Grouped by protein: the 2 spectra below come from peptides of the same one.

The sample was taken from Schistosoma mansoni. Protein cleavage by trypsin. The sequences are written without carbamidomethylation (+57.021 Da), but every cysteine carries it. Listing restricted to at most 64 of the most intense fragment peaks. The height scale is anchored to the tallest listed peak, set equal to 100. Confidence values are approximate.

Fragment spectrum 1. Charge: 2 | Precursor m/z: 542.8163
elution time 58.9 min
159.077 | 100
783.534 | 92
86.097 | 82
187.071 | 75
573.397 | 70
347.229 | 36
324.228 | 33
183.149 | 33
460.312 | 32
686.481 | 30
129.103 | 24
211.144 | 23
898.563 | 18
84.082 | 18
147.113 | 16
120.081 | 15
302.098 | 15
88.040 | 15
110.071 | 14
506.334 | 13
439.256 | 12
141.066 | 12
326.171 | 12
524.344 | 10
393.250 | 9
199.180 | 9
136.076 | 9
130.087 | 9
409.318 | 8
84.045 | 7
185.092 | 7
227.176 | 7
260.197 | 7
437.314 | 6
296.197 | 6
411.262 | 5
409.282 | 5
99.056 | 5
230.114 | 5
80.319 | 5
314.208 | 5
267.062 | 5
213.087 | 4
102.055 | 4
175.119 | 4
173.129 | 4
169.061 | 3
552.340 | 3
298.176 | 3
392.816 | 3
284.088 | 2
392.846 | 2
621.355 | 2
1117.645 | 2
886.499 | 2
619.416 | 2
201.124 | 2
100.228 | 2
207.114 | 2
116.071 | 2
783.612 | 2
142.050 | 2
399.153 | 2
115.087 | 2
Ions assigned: y1 at 147.113 | y2 at 260.197 | y3 at 347.229 | y4 at 460.312 | y5 at 573.397 | y6 at 686.481 | y7 at 783.534 | y8 at 898.563 | b2 at 187.071 | b3 at 302.098 | b4 at 399.153 | y1-18 at 129.103 | y1-17 at 130.087 | b2-18 at 169.061 | b3-18 at 284.088 | a1 at 88.040 | a2 at 159.077 | IS-28 internal at 173.129 | PI-28 internal at 183.149 | DP-28 internal at 185.092 | IL-28 internal at 199.180 | IS internal at 201.124 | PI internal at 211.144 | DP internal at 213.087 | IL internal at 227.176 | LIS-18 internal at 296.197 | LIS internal at 314.208 | PIL internal at 324.228 | DPI internal at 326.171 | PILI internal at 437.314 | DPIL internal at 439.256 | PILIS internal at 524.344 | immonium K-17 at 84.082 | immonium L/I at 86.097
Sequence: DADPILISLK
P(correct): 99%

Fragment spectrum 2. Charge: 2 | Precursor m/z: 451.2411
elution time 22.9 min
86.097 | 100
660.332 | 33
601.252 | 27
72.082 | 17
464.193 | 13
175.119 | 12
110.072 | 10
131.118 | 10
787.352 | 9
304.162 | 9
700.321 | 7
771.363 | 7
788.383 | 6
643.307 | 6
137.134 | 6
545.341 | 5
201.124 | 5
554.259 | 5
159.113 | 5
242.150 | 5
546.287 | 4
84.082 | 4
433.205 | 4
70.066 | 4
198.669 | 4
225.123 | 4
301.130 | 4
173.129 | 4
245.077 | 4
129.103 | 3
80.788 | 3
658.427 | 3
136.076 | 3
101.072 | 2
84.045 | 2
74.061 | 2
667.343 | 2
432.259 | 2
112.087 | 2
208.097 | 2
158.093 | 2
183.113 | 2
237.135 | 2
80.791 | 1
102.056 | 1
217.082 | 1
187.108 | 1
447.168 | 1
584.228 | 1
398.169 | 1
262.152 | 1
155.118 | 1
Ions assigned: y1 at 175.119 | y2 at 304.162 | y3 at 433.205 | y4 at 546.287 | y5 at 660.332 | y6 at 788.383 | b2 at 242.150 | y1-17 at 158.093 | y5-17 at 643.307 | y6-17 at 771.363 | b2-17 at 225.123 | immonium E-18 at 84.045 | immonium L/I at 86.097 | immonium Q at 101.072 | immonium E at 102.056 | immonium R-17 at 112.087
Sequence: IQNLEER
P(correct): 99%

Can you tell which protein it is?
Coronin (A0A3Q0KCF9).

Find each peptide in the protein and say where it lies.
DADPILISLK (378-387), IQNLEER (508-514).

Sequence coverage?
3% coverage, from 17 of 534 residues.